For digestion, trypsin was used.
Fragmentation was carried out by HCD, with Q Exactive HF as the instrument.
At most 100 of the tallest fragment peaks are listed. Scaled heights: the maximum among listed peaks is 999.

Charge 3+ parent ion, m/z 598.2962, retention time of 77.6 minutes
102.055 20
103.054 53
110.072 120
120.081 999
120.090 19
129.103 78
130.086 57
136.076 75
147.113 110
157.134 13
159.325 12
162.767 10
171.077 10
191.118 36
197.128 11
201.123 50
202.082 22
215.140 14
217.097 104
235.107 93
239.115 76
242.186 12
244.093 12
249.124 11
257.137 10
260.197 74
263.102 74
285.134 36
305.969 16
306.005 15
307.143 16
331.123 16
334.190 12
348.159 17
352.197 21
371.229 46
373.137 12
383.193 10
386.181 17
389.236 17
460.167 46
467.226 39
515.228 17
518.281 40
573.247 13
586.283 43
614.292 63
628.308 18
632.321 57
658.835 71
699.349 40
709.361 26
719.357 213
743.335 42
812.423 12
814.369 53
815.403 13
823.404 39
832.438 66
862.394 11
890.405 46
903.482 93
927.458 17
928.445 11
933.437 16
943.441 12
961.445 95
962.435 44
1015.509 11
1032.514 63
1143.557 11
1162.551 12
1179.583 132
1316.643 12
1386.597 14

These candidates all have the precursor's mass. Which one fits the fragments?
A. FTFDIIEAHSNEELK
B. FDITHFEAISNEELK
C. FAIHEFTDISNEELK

B, i.e. FDITHFEAISNEELK. For the b and y ions, the match counts are 10 for A, 18 for B and 9 for C.

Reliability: 0.99
Fragment ions: {"102.06": "immonium E", "110.07": "immonium H", "120.08": "immonium F", "129.10": "y1-H2O", "130.09": "y1-NH3", "147.11": "y1", "197.13": "IT-H2O internal", "201.12": "IS internal", "202.08": "SN internal", "215.14": "IT internal", "235.11": "a2", "239.12": "TH internal", "242.19": "y2-H2O", "244.09": "NE internal", "257.14": "HF-CO internal", "260.20": "y2", "263.10": "b2", "285.13": "HF internal", "331.12": "SNE internal", "334.19": "ITH-H2O internal", "352.20": "ITH internal", "371.23": "y3-H2O", "373.14": "NEE internal", "386.18": "THF internal", "389.24": "y3", "460.17": "SNEE internal", "467.23": "DITH internal", "515.23": "THFE internal", "518.28": "y4", "614.29": "b5", "632.32": "y5", "658.84": "y11²⁺", "709.36": "y12²⁺", "719.36": "y6", "815.40": "y7-NH3", "823.40": "y14²⁺", "832.44": "y7", "890.41": "b7", "903.48": "y8", "943.44": "b8-H2O", "961.45": "b8", "1015.51": "y9-NH3", "1032.51": "y9", "1143.56": "b10-H2O", "1162.55": "y10-NH3", "1179.58": "y10", "1316.64": "y11"}